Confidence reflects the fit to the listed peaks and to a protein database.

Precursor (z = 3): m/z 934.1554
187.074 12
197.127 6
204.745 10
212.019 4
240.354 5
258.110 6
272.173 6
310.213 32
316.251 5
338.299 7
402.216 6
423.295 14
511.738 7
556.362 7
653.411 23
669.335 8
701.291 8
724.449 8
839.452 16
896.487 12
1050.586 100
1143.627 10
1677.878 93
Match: EAGEQWPVIIPDEELLQEAPGVKPR (90%)
Modified residues: none | Molecular formula: C126H198N32O40 | Monoisotopic mass: 2799.4443 Da | Intensity explained: 84% | Bond coverage: 8 of 24 | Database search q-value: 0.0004 | Source protein: Large ribosomal subunit protein mL53 (AXX17_At5g37050, A0A178UNV2) | Location: 97-121 | Species: Arabidopsis thaliana | Precursor neutral mass: 2799.444 Da | Residues the ladder does not order: E1-G3, E4-Q5, P7-I10, P11-E18, G21-K23, P24-R25
Annotation:
- 1050.59: y19²⁺
- 1677.88: y15
- 310.21: int(PVI)
- 653.41: y6
- 839.45: y15²⁺
- 423.30: int(PVII)
- 187.07: int(GE)
- 1143.63: y20²⁺
- 724.45: y7
- 701.29: b6
- 556.36: y5
- 197.13: int(PV)
- 272.17: y2
- 258.11: b3

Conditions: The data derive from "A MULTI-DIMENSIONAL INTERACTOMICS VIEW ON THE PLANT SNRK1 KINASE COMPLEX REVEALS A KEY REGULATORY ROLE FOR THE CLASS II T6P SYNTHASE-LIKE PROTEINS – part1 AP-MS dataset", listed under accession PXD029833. This sample is of Arabidopsis thaliana origin. The proteins were cleaved with trypsin.